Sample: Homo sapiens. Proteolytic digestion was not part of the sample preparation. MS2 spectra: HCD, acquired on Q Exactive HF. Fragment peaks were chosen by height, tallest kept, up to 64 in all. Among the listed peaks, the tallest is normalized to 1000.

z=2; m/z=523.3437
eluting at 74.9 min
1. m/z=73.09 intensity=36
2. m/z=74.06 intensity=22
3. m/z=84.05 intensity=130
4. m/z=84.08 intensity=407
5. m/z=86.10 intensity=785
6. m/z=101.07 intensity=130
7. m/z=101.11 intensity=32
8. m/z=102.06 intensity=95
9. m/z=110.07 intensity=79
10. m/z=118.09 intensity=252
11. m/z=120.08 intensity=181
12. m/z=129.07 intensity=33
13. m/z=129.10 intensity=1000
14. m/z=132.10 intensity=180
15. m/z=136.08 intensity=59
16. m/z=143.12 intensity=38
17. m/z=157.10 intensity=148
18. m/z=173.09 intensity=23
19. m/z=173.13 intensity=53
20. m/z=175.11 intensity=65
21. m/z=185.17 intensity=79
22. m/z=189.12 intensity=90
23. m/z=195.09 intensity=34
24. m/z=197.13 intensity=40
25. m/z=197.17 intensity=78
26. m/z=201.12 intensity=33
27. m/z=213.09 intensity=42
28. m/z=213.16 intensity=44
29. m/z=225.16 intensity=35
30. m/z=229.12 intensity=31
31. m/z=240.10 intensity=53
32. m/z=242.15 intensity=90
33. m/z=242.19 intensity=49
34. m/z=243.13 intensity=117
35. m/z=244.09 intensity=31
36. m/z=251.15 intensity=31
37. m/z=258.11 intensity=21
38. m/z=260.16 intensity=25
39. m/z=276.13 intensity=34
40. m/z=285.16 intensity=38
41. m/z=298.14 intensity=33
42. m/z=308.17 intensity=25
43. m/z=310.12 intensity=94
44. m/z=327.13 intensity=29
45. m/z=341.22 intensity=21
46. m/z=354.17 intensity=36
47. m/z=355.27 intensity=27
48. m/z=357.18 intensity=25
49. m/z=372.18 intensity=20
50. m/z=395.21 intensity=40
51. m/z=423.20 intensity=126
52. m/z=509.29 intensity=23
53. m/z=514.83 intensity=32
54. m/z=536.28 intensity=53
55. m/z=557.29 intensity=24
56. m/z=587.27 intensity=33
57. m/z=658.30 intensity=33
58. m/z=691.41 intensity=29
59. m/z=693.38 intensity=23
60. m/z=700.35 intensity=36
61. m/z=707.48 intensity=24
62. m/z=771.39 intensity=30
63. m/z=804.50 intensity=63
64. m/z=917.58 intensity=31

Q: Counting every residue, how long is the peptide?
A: Its length is 9 residues.

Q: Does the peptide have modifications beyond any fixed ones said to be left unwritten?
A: No reportable modification.

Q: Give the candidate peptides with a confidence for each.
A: KLLKLFQGV
Reliability: very high, 99%

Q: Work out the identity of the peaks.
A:
84.05: immonium Q-NH3
84.08: immonium K-NH3
86.10: immonium L/I
101.07: immonium Q
101.11: a1
118.09: y1
120.08: immonium F
157.10: y2-H2O
175.11: y2
225.16: b2-NH3
242.19: b2
285.16: y3-H2O
355.27: b3
514.83: parent-NH3^2
691.41: y6
804.50: y7
917.58: y8